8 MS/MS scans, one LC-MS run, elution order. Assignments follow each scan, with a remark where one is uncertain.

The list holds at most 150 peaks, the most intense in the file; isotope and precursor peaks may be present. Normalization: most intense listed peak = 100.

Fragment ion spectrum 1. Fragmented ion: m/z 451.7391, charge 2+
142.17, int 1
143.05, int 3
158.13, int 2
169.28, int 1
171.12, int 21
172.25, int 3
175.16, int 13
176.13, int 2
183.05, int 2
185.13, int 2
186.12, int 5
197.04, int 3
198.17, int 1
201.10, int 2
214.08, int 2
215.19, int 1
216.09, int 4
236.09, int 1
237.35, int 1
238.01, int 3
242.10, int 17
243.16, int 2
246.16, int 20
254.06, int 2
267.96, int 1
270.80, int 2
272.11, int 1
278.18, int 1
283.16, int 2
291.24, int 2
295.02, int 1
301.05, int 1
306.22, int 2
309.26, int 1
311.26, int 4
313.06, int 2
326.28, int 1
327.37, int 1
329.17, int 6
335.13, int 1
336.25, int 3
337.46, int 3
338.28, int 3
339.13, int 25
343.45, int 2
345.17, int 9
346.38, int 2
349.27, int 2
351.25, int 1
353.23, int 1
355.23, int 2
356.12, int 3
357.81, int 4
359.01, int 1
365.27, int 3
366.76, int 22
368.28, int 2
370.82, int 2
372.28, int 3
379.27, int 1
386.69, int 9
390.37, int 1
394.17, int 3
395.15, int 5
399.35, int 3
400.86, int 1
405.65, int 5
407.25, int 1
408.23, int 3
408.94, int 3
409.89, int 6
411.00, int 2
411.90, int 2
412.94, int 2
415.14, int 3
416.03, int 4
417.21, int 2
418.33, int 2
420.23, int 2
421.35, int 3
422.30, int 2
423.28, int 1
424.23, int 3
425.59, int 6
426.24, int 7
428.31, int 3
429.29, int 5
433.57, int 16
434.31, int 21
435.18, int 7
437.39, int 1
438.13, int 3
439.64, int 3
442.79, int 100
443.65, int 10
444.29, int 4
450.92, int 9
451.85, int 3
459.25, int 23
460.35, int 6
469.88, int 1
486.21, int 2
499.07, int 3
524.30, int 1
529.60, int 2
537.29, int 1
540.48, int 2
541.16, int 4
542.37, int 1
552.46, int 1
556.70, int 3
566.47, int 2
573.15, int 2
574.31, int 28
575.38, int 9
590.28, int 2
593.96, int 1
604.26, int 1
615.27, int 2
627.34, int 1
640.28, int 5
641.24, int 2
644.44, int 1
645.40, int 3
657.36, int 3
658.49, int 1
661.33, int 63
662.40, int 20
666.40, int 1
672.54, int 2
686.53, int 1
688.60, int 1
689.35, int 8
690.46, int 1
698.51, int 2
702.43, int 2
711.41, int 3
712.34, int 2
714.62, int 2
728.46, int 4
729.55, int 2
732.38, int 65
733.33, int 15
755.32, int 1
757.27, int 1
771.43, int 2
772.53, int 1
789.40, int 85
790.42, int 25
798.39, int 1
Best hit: IGASDNVAR (99%)
Modifications: none | Precursor mass error: +2.1 ppm | Matched intensity: 62% | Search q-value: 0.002
Peak identities: {"158.13": "y1-NH3", "171.12": "b2", "175.16": "y1", "242.10": "b3", "246.16": "y2", "311.26": "b4-H2O", "329.17": "b4", "345.17": "y3", "366.76": "y7^2+", "426.24": "b5-H2O", "442.79": "precursor-H2O^2+", "444.29": "b5", "459.25": "y4", "460.35": "y4 13C", "574.31": "y5", "575.38": "y5 13C", "640.28": "b7-NH3", "641.24": "b7-NH3 13C", "657.36": "b7", "658.49": "b7 13C", "661.33": "y6", "662.40": "y6 13C", "732.38": "y7", "733.33": "y7 13C", "771.43": "y8-H2O", "772.53": "y8-H2O 13C", "789.40": "y8", "790.42": "y8 13C"}

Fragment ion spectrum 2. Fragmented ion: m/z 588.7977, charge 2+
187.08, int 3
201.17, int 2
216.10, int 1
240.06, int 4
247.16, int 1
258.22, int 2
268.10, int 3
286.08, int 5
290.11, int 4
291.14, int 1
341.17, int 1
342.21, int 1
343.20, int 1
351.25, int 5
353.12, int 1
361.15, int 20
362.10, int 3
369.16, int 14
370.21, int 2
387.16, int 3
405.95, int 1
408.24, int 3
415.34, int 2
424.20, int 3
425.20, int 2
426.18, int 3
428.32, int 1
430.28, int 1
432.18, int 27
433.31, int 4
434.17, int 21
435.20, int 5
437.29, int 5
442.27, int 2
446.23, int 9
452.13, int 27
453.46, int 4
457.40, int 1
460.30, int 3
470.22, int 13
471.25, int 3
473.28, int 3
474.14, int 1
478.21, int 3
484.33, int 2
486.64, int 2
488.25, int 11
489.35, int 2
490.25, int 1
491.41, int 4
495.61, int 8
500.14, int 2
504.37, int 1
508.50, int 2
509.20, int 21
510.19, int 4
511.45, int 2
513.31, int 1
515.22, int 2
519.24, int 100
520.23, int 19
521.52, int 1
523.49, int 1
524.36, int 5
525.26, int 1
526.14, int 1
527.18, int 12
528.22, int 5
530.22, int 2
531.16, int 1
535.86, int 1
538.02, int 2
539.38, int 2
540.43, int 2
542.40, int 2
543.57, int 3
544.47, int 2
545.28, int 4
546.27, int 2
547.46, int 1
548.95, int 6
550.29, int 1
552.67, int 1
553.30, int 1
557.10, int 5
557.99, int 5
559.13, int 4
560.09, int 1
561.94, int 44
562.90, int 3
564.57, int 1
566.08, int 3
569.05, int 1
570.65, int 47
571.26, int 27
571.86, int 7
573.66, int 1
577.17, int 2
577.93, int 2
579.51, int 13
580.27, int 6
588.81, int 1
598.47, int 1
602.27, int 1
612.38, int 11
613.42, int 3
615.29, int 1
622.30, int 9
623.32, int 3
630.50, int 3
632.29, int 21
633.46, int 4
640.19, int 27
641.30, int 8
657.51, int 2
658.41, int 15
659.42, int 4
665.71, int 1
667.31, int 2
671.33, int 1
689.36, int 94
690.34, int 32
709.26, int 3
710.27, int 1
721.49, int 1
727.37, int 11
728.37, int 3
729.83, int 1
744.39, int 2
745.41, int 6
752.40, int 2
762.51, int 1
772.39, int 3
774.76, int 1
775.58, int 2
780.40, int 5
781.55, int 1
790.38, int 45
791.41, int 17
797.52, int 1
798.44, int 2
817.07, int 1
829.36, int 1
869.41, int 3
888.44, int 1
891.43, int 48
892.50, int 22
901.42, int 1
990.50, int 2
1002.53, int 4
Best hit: EGVTTGISAADR (99%)
Modifications: none | Precursor mass error: +2.2 ppm | Matched intensity: 56% | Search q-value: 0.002
Peak identities: {"187.08": "b2", "268.10": "b3-H2O", "286.08": "b3", "290.11": "y2", "361.15": "y3", "362.10": "y3 13C", "369.16": "b4-H2O", "370.21": "b4-H2O 13C", "387.16": "b4", "432.18": "y4", "433.31": "y4 13C", "446.23": "y9^2+", "460.30": "a5", "470.22": "b5-H2O", "471.25": "b5-H2O 13C", "488.25": "b5", "489.35": "b5 13C", "519.24": "y5", "520.23": "y5 13C", "527.18": "b6-H2O", "528.22": "b6-H2O 13C", "545.28": "b6", "632.29": "y6", "633.46": "y6 13C", "658.41": "b7", "659.42": "b7 13C", "689.36": "y7", "690.34": "y7 13C", "727.37": "b8-H2O", "728.37": "b8-H2O 13C", "745.41": "b8", "772.39": "y8-H2O", "790.38": "y8", "791.41": "y8 13C", "798.44": "b9-H2O", "869.41": "b10-H2O", "891.43": "y9", "892.50": "y9 13C", "990.50": "y10", "1002.53": "b11"}

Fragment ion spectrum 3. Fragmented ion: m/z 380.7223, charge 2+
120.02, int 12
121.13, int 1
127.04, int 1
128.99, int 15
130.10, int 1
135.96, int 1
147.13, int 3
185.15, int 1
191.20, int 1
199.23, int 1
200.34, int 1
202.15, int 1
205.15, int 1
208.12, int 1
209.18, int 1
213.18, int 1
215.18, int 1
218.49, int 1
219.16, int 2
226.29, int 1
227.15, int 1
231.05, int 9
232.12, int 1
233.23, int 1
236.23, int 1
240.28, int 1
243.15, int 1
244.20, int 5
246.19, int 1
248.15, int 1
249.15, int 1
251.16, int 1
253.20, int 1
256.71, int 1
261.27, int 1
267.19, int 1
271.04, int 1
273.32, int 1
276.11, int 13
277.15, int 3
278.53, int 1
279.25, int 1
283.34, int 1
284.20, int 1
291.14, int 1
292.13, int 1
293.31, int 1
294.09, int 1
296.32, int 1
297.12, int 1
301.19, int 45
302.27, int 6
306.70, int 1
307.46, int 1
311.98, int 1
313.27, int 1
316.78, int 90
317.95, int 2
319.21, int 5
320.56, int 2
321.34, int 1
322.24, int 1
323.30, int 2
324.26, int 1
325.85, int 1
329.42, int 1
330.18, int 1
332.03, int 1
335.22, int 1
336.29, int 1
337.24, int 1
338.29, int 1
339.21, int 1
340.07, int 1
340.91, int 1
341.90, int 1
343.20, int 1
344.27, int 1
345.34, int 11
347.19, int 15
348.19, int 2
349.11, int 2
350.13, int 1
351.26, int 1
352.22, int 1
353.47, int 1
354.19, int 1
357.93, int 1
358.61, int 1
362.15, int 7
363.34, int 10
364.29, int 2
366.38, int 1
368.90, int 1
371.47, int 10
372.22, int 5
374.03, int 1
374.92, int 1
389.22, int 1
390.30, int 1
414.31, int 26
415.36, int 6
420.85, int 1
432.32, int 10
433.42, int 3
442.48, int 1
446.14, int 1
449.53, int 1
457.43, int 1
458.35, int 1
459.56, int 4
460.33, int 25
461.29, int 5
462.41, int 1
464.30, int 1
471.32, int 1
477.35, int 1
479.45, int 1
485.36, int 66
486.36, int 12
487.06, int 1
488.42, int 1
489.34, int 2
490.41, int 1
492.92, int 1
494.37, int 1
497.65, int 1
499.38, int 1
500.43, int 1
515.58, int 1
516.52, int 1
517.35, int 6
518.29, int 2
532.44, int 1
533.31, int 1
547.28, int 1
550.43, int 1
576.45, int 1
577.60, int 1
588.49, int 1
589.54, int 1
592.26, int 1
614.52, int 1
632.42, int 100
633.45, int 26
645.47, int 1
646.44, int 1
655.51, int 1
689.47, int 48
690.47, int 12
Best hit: AGFALGPK (98%)
Modifications: none | Precursor mass error: +2.8 ppm | Matched intensity: 80% | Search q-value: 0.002
Peak identities: {"120.02": "F immonium", "128.99": "b2", "147.13": "y1", "244.20": "y2", "276.11": "b3", "301.19": "y3", "316.78": "y6^2+", "319.21": "a4", "345.34": "y7^2+", "347.19": "b4", "414.31": "y4", "415.36": "y4 13C", "432.32": "a5", "460.33": "b5", "461.29": "b5 13C", "485.36": "y5", "486.36": "y5 13C", "489.34": "a6", "517.35": "b6", "518.29": "b6 13C", "632.42": "y6", "633.45": "y6 13C", "689.47": "y7", "690.47": "y7 13C"}

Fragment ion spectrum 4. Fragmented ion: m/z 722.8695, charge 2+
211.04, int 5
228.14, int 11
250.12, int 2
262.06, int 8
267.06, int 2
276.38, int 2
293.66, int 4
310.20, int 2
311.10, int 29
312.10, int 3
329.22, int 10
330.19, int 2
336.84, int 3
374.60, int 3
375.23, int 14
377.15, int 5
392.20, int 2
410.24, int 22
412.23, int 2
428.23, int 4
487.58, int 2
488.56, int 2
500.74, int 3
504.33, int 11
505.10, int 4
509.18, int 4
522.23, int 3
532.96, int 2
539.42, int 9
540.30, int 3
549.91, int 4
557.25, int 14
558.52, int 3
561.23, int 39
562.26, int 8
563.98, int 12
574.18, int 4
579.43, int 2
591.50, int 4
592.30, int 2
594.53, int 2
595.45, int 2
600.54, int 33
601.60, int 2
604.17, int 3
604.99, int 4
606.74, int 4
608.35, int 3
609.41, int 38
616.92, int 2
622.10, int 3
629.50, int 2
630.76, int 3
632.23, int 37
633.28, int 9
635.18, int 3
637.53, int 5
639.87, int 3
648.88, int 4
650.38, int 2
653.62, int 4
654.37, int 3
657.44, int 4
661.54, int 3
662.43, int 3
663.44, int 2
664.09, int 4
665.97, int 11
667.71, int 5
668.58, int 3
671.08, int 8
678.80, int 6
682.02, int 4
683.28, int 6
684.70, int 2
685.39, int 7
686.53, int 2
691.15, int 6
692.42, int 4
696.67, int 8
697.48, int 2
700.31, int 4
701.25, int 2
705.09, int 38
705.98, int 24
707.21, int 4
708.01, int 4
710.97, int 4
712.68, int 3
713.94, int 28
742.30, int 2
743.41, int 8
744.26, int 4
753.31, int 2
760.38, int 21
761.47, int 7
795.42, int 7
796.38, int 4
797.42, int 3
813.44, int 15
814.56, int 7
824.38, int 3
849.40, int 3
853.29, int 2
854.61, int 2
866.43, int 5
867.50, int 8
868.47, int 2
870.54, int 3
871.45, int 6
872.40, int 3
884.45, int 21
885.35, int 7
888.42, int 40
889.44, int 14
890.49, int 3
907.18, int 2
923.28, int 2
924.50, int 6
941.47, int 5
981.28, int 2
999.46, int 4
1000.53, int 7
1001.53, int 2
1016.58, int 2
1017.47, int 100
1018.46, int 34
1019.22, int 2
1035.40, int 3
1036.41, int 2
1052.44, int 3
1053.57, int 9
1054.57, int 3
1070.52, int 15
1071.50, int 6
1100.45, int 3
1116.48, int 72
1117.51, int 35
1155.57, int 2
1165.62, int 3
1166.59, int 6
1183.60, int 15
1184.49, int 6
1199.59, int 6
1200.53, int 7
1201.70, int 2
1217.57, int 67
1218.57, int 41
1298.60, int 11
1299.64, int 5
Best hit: NLSIEQQAGEIDK (99%)
Modifications: none | Precursor mass error: +2.7 ppm | Matched intensity: 59% | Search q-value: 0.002
Peak identities: {"211.04": "b2-NH3", "228.14": "b2", "262.06": "y2", "375.23": "y3", "410.24": "b4-H2O", "428.23": "b4", "504.33": "y4", "539.42": "b5-H2O", "557.25": "b5", "561.23": "y5", "562.26": "y5 13C", "609.41": "y11^2+", "632.23": "y6", "633.28": "y6 13C", "665.97": "y12^2+", "685.39": "b6", "686.53": "b6 13C", "713.94": "precursor-H2O^2+", "760.38": "y7", "761.47": "y7 13C", "795.42": "b7-H2O", "813.44": "b7", "814.56": "b7 13C", "866.43": "b8-H2O", "867.50": "b8-NH3", "868.47": "b8-NH3 13C", "871.45": "y8-NH3", "872.40": "y8-NH3 13C", "884.45": "b8", "885.35": "b8 13C", "888.42": "y8", "889.44": "y8 13C", "924.50": "b9-NH3", "941.47": "b9", "999.46": "y9-H2O", "1017.47": "y9", "1018.46": "y9 13C", "1053.57": "b10-NH3", "1054.57": "b10-NH3 13C", "1070.52": "b10", "1071.50": "b10 13C", "1165.62": "b11-H2O", "1166.59": "b11-NH3", "1183.60": "b11", "1184.49": "b11 13C", "1199.59": "y11-H2O", "1200.53": "y11-NH3", "1201.70": "y11-NH3 13C", "1217.57": "y11", "1218.57": "y11 13C", "1298.60": "b12", "1299.64": "b12 13C"}

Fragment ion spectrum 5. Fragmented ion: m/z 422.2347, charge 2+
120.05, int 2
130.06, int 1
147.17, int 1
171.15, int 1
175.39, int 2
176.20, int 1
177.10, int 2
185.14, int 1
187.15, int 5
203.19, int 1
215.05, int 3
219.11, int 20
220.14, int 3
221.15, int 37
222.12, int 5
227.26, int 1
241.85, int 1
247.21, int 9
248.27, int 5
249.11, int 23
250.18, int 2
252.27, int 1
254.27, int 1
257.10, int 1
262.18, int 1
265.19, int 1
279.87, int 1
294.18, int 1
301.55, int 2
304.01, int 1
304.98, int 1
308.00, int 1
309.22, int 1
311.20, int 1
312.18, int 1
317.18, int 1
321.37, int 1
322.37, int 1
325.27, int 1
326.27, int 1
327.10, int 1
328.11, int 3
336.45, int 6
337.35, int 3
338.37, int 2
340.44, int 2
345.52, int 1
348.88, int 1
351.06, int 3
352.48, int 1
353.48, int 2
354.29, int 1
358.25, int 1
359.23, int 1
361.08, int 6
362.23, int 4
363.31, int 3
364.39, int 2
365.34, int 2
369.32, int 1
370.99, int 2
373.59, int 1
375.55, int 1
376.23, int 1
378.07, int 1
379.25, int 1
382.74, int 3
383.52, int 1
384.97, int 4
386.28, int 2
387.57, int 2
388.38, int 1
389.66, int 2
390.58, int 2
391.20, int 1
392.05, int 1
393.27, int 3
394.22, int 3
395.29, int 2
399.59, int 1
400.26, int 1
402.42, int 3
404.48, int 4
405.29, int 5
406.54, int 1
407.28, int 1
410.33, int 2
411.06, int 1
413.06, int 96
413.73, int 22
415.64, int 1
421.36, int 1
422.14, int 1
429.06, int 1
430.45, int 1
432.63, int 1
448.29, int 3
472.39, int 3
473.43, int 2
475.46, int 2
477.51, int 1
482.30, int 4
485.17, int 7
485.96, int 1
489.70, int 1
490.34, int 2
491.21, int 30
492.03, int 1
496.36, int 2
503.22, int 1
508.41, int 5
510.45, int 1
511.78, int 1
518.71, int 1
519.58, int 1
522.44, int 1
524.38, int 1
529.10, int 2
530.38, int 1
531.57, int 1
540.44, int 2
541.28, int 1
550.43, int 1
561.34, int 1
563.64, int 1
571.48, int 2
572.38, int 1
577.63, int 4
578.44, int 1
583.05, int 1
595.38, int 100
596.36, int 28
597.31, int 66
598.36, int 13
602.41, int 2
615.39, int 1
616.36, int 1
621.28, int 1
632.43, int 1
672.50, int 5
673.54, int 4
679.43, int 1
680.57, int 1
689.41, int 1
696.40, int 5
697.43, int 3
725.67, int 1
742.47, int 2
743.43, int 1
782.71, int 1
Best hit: TFSFITK (85%); alternatively anything else (15%)
Modifications: none | Precursor mass error: +1.2 ppm | Matched intensity: 43% | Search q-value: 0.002
Peak identities: {"221.15": "a2", "249.11": "b2", "413.06": "precursor-H2O^2+", "490.34": "y4-H2O", "491.21": "y4-NH3", "492.03": "y4-NH3 13C", "508.41": "y4", "595.38": "y5", "742.47": "y6", "743.43": "y6 13C"}

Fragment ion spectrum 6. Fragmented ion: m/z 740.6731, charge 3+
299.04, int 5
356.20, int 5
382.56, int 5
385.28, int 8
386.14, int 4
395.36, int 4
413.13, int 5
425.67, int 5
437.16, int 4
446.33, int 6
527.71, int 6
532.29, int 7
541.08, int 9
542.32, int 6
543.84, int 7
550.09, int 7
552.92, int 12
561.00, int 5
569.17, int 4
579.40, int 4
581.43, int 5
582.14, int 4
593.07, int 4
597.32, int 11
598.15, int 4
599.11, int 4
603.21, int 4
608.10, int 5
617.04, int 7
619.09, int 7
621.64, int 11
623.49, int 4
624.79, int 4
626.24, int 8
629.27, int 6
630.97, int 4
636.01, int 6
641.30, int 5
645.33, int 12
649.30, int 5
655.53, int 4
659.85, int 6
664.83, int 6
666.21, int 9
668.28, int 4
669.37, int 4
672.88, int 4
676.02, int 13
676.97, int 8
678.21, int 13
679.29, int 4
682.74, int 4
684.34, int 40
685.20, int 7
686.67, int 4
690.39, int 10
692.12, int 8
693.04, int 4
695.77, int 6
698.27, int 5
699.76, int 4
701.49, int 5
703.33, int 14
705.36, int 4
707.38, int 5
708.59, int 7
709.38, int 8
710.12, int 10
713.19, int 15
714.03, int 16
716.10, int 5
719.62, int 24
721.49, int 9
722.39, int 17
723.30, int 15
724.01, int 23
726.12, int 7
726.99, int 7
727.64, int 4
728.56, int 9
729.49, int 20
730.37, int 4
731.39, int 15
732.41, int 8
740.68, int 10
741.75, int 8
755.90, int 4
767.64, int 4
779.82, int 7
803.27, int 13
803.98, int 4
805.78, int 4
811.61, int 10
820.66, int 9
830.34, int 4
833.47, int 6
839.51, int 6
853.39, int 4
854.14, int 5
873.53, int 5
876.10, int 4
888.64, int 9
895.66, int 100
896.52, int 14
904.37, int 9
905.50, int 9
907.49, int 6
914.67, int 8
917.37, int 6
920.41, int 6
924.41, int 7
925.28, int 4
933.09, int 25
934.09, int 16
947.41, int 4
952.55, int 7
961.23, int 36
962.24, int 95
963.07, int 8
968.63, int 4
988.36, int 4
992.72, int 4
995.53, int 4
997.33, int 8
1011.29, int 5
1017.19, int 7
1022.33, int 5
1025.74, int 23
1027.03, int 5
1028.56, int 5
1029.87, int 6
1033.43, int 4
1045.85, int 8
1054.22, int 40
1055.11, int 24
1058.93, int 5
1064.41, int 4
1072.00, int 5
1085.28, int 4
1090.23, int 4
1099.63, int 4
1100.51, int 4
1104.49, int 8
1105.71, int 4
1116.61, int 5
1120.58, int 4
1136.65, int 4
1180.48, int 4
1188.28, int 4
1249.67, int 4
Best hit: no peptide assigned

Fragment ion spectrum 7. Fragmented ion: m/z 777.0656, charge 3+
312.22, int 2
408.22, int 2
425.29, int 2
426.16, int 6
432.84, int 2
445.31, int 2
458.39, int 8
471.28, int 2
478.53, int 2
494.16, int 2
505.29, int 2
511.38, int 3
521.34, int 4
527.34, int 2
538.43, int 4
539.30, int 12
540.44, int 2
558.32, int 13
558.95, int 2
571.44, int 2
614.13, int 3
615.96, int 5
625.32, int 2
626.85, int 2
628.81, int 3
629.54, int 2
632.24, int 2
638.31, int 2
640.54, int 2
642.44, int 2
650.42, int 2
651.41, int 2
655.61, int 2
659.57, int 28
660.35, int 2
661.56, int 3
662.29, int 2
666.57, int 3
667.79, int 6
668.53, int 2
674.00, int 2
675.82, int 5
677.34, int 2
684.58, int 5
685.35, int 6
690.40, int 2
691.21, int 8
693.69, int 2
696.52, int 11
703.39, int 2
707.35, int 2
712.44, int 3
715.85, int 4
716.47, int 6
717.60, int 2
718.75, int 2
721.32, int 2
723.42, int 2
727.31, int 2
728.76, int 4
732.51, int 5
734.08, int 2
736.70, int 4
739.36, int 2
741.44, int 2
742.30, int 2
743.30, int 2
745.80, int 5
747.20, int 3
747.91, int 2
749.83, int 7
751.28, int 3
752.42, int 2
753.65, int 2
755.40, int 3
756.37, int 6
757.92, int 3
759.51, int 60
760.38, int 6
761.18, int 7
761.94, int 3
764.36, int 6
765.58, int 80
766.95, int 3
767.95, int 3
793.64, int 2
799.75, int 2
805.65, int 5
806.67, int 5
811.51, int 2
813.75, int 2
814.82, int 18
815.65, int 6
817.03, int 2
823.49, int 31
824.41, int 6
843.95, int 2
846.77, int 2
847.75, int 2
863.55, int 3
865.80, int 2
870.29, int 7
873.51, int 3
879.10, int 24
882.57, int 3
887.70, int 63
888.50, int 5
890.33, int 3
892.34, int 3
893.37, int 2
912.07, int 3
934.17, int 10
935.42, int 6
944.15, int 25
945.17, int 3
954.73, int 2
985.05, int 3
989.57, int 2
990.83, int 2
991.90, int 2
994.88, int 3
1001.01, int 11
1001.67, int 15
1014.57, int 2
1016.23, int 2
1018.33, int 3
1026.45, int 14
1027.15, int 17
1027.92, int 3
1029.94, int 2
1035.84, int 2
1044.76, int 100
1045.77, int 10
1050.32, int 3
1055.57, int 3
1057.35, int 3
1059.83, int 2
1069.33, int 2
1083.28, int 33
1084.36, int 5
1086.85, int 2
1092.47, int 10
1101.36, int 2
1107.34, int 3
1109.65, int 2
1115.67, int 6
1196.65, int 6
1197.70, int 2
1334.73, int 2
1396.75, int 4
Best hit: QISNLQQSISDAEQRGENALK (99%)
Modifications: none | Precursor mass error: +3.4 ppm | Matched intensity: 44% | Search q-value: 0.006
Peak identities: {"445.31": "y4", "539.30": "b5-NH3", "540.44": "b5-NH3 13C", "558.32": "y10^2+", "659.57": "y12^2+", "759.51": "y14^2+", "814.82": "y15-H2O^2+ or y15-NH3^2+", "823.49": "y15^2+", "887.70": "y16^2+", "934.17": "b17-H2O^2+", "944.15": "y17^2+", "1001.01": "y18^2+", "1026.45": "y9-H2O or b19-H2O^2+", "1044.76": "y19^2+ or y9", "1083.28": "b20-H2O^2+", "1115.67": "y10"}

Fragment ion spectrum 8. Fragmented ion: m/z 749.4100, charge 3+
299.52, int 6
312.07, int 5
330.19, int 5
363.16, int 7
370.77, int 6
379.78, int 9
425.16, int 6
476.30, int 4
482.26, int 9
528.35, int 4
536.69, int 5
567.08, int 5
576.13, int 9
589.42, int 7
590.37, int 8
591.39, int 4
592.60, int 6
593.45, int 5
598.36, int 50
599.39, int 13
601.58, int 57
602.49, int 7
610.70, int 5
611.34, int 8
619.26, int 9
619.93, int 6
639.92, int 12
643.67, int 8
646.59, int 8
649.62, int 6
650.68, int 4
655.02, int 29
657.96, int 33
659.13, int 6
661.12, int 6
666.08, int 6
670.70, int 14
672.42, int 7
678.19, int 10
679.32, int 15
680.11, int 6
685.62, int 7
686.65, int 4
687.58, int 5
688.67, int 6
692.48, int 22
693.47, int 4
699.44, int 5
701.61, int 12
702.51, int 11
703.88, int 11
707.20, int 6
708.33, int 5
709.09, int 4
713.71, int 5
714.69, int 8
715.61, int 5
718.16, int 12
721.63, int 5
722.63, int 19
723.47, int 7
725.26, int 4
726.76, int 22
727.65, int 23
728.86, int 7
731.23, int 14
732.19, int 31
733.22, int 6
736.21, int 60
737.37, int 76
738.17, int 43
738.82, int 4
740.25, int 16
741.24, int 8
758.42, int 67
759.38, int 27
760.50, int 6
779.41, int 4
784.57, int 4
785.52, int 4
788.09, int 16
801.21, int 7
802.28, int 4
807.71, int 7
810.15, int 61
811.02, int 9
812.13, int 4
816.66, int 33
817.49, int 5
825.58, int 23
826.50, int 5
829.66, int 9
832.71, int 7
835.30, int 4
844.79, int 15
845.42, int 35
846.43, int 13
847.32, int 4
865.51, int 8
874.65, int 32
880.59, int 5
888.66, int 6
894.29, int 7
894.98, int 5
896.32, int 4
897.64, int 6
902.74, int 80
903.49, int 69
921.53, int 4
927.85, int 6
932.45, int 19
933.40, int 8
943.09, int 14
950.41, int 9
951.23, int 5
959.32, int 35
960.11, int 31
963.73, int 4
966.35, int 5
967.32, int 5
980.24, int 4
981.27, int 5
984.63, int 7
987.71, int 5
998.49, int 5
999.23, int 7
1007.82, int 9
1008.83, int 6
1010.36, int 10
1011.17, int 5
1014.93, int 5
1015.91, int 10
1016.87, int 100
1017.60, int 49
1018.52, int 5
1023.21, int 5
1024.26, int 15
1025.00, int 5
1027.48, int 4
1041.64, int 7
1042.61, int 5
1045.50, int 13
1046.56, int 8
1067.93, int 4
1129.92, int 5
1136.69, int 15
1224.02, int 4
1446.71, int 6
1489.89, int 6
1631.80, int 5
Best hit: unidentified

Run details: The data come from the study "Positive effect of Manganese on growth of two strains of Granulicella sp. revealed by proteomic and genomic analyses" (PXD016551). Taxonomy: Granulicella sp. The study tests how manganese, the trace element that best enhanced growth, changes the cytosolic proteome of two Acidobacteria strains (Granulicella sp. 5B5 and WH15) isolated from decaying wood. Cultures grown in PSYL5 medium with MnCl2 or without trace elements were harvested at day 4 in triplicate, and protein lanes were cut into gel slices for LC-MS/MS. Cells bead-beaten in TE buffer, cytosolic proteins separated by SDS-PAGE, lanes cut into 10 slices, in-gel trypsin digestion; EASY-nLC II 76 min gradient, LTQ Orbitrap Velos, data-dependent top-20 CID, positive mode. Sample conditions: strain: 5B5; genome: CP046444; material: cells (cytosolic protein extract); time: day 4 of growth; medium: PSYL5 medium. Proteins were cut into peptides with trypsin. How were the spectra acquired? On LTQ Orbitrap Velos, using CID. Fragment masses are of low resolution, good to about 0.5 m/z.